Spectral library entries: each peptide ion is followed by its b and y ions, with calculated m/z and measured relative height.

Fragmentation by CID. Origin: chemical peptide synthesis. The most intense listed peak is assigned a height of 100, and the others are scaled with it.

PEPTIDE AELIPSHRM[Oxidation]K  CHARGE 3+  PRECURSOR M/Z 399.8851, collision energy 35
- 147.113 / 1 (y1)
- 147.578 / 1 (y2^2)
- 201.087 / 18 (b2)
- 294.148 / 1 (y2)
- 294.158 / 1 (y4^2)
- 314.171 / 3 (b3)
- 337.674 / 1 (y5^2)
- 374.703 / 1 (b7^2)
- 386.200 / 10 (y6^2)
- 427.255 / 1 (b4)
- 442.742 / 8 (y7^2)
- 499.284 / 100 (y8^2)
- 526.271 / 1 (b9^2)
- 563.805 / 6 (y9^2)
- 587.308 / 1 (y4)
- 771.393 / 1 (y6)

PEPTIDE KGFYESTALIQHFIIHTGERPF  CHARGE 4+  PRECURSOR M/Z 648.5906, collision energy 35
- 186.124 / 1 (b2)
- 210.124 / 1 (y3^2)
- 263.139 / 5 (y2)
- 303.156 / 1 (y5^2)
- 313.153 / 1 (b5^2)
- 319.503 / 1 (y8^3)
- 333.192 / 2 (b3)
- 353.680 / 7 (y6^2)
- 356.669 / 1 (b6^2)
- 357.198 / 1 (y9^3)
- 406.221 / 1 (y10^3)
- 407.193 / 1 (b7^2)
- 419.240 / 8 (y3)
- 422.209 / 22 (y7^2)
- 442.711 / 4 (b8^2)
- 459.238 / 1 (b12^3)
- 478.751 / 6 (y8^2)
- 494.593 / 4 (y12^3)
- 496.255 / 8 (b4)
- 499.253 / 11 (b9^2)
- 508.261 / 2 (b13^3)
- 535.293 / 12 (y9^2)
- 548.283 / 8 (y4)
- 555.795 / 8 (b10^2)
- 569.982 / 19 (y14^3)
- 593.662 / 11 (y15^3)
- 605.304 / 52 (y5)
- 608.827 / 25 (y10^2)
- 625.298 / 11 (b5)
- 627.344 / 6 (y16^3)
- 677.357 / 100 (y11^2)
- 682.027 / 3 (b18^3)
- 688.354 / 32 (b12^2)
- 699.369 / 10 (y18^3)
- 706.352 / 84 (y6)
- 712.330 / 5 (b6)
- 741.386 / 55 (y12^2)
- 753.723 / 25 (y19^3)
- 761.888 / 30 (b13^2)
- 777.074 / 14 (b20^3)
- 797.928 / 74 (y13^2)
- 813.378 / 12 (b7)
- 818.430 / 52 (b14^2)
- 843.411 / 23 (y7)
- 854.470 / 37 (y14^2)
- 874.972 / 99 (b15^2)
- 884.415 / 63 (b8)
- 889.989 / 17 (y15^2)
- 940.513 / 13 (y16^2)
- 943.502 / 19 (b16^2)
- 956.495 / 12 (y8)
- 984.029 / 22 (y17^2)
- 997.499 / 82 (b9)
- 1048.550 / 11 (y18^2)
- 1069.579 / 8 (y9)
- 1110.583 / 21 (b10)
- 1130.081 / 2 (y19^2)
- 1165.108 / 1 (b20^2)
- 1203.616 / 1 (y20^2)
- 1213.634 / 1 (b21^2)
- 1216.647 / 4 (y10)
- 1238.642 / 12 (b11)
- 1353.706 / 1 (y11)
- 1375.700 / 1 (b12)
- 1481.765 / 1 (y12)
- 1522.769 / 1 (b13)
- 1594.849 / 1 (y13)
- 1635.853 / 1 (b14)
- 1748.937 / 1 (b15)

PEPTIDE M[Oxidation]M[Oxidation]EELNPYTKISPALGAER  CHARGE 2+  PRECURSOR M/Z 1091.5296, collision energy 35
- 375.199 / 1 (y3)
- 424.121 / 3 (b3)
- 432.220 / 7 (y4)
- 521.306 / 1 (y10^2)
- 545.304 / 4 (y5)
- 553.163 / 4 (b4)
- 616.341 / 4 (y6)
- 635.278 / 1 (b10^2)
- 653.362 / 2 (y12^2)
- 666.247 / 5 (b5)
- 701.888 / 2 (y13^2)
- 713.394 / 50 (y7)
- 735.336 / 2 (b12^2)
- 758.910 / 4 (y14^2)
- 780.290 / 19 (b6)
- 800.426 / 82 (y8)
- 815.452 / 5 (y15^2)
- 819.381 / 2 (b14^2)
- 877.343 / 2 (b7)
- 879.973 / 9 (y16^2)
- 904.434 / 3 (b16^2)
- 913.510 / 40 (y9)
- 939.952 / 1 (b17^2)
- 944.494 / 14 (y17^2)
- 1004.474 / 2 (b18^2)
- 1040.406 / 8 (b8)
- 1041.605 / 35 (y10)
- 1141.454 / 13 (b9)
- 1142.653 / 21 (y11)
- 1269.549 / 5 (b10)
- 1305.716 / 6 (y12)
- 1382.633 / 21 (b11)
- 1402.769 / 100 (y13)
- 1469.665 / 15 (b12)
- 1516.812 / 33 (y14)
- 1629.896 / 10 (y15)
- 1637.755 / 2 (b14)
- 1750.839 / 4 (b15)
- 1758.938 / 2 (y16)
- 1807.860 / 1 (b16)
- 1878.898 / 2 (b17)
- 1887.981 / 3 (y17)